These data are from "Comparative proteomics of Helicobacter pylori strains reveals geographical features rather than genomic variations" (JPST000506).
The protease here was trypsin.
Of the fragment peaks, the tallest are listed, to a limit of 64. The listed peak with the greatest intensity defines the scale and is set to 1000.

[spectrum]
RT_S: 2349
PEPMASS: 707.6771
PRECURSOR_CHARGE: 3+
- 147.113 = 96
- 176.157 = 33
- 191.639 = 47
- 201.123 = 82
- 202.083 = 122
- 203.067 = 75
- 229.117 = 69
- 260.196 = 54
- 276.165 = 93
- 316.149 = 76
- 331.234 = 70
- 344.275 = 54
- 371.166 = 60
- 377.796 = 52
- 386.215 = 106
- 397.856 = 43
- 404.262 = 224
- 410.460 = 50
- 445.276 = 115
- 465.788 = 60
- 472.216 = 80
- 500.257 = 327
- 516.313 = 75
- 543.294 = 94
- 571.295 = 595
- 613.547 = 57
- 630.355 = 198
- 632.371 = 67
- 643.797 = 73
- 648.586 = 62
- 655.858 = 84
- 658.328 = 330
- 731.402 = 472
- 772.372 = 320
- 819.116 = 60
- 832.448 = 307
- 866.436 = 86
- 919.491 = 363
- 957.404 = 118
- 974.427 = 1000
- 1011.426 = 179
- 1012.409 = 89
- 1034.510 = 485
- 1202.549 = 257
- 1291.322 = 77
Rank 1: RTQNASNSDLDSTTNANALK, probability 0.99
PTMs: none | Formula: C83H141N29O36 | Share of listed intensity explained: 78% | Precursor neutral mass: 2120.009 Da
Identified fragments: 147.113 = y1+, 260.196 = y2+, 331.234 = y3+, 445.276 = y4+, 516.313 = y5+, 630.355 = y6+, 731.402 = y7+, 832.448 = y8+, 919.491 = y9+, 1034.510 = y10+, 386.215 = b3+, 500.257 = b4+, 571.295 = b5+, 658.328 = b6+, 772.372 = b7+, 974.427 = b9+, 1202.549 = b11+, 957.404 = b9-NH3+, 201.123 = int. DL-CO, 202.083 = int. SN, 203.067 = int. SD, 229.117 = int. DL, 316.149 = int. SDL, 371.166 = int. NANA